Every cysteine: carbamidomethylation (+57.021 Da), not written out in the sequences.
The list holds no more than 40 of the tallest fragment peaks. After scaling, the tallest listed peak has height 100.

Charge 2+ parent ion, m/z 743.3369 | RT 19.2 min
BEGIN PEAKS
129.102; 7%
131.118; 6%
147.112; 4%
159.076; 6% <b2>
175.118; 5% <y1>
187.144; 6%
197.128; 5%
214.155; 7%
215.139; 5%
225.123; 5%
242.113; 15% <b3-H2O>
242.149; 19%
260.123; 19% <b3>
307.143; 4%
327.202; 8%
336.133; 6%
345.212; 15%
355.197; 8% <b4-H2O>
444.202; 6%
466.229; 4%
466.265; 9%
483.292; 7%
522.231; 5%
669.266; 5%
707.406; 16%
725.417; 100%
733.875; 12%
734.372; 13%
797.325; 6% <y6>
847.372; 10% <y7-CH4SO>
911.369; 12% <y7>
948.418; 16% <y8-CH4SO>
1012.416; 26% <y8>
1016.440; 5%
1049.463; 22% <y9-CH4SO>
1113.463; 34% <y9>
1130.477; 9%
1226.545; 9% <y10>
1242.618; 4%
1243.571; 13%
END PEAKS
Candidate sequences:
* TGTLTTNQ[Deamidated]M[Oxidation]SVCR (prob. 0.75)

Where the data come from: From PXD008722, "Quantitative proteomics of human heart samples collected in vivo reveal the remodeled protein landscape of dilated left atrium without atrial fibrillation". Species of origin: Homo sapiens. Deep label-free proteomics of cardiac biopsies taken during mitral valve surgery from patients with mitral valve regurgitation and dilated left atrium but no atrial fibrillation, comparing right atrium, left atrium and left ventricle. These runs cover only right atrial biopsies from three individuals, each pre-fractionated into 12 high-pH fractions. Conditions of this sample: material: right atrium biopsy; clinical group: mitral valve regurgitation; fraction: 12. The sample was digested using trypsin. Instrument: Q Exactive (fragmentation by HCD).